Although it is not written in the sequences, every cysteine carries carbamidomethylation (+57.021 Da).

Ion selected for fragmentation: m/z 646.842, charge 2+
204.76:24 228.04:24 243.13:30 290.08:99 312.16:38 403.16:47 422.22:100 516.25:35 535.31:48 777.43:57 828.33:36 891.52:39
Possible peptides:
- (+27.99)-TCILEILSSTK: 0.90
Modified residues: formylation on the N-terminus | Elemental formula: C55H97N13O20S | Explained intensity: 72% | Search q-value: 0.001 | Protein's organism: Mus musculus | Observed mass: 1291.669 Da
Fragment ions:
* 422.22 = y4
* 535.31 = y5 +L
* 777.43 = y7 +EI
* 290.08 = b2 +(+27.99)-TC
* 403.16 = b3 +I
* 516.25 = b4 +L
* 243.13 = int(LE)

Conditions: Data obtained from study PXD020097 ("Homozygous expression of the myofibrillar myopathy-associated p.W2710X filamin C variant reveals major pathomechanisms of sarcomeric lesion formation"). The biological source of the sample is Mus musculus. Recorded for this sample: material: soleus muscle fiber sarcoplasm, laser-microdissected; extract: tryptic digest. Digestion enzyme: trypsin. The peptides were measured on Q Exactive.